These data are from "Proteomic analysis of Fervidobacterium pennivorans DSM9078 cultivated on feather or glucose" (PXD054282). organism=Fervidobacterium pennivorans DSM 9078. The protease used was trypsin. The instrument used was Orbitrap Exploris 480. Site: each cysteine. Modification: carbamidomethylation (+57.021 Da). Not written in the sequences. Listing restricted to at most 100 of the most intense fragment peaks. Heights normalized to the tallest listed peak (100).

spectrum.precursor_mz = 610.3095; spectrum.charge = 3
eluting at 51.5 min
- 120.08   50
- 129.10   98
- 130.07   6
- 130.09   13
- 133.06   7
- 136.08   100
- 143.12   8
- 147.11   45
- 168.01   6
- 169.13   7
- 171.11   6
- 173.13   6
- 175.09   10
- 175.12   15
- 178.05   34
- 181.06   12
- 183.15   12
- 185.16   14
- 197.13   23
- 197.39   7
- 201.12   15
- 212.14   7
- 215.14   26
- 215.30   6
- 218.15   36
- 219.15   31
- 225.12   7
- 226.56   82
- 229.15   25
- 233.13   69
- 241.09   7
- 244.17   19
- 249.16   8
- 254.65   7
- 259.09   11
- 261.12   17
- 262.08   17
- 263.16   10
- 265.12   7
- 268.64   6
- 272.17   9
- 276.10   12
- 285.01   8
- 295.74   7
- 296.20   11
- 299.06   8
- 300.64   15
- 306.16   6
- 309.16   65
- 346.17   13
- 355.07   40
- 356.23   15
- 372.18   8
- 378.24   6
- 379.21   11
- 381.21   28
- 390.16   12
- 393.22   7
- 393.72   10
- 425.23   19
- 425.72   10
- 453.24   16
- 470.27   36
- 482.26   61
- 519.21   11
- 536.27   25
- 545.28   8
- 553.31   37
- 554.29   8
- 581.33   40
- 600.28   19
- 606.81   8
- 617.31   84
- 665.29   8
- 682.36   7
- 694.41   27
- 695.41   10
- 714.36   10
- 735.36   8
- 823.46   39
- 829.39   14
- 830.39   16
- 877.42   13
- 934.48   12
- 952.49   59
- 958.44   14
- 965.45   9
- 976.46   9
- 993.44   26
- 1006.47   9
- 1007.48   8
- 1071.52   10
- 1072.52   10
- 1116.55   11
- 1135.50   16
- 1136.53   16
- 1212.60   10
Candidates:
1) KVQNM(ox)PYEEIVTYAK - 99%
Theoretical neutral mass: 1827.9077 Da
Precursor mass error: -0.6 ppm
Bond coverage: 12 of 14
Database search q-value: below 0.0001
Source protein: Pyridoxal 5'-phosphate synthase subunit PdxS (pdxS, H9UEX8)
Location: 172-186
Species: Fervidobacterium pennivorans
Residues the ladder does not order: K1-Q3
Assignments: imm Y at 136.08, y1-H2O at 129.10, b5 at 617.31, internal PY-CO at 233.13, b5++ at 309.16, y4 at 482.26, y8 at 952.49, y1 at 147.11, y5 at 581.33, y7 at 823.46, b5-CH4SO at 553.31, y2 at 218.15, b4 at 470.27, y3 at 381.21, y6 at 694.41, b5-NH3 at 600.28, internal PY at 261.12, internal NM(ox) at 262.08, b4-NH3 at 453.24, b9 at 1135.50, y2-NH3 at 201.12, b5-NH3++ at 300.64, b3 at 356.23, y1-NH3 at 130.09, b7 at 877.42, internal PYE at 390.16, y8-H2O at 934.48, internal EE at 259.09, internal PYEE at 519.21, y10 at 1212.60, b6 at 714.36, b8 at 1006.47, internal EEI at 372.18, y10++ at 606.81, internal TY at 265.12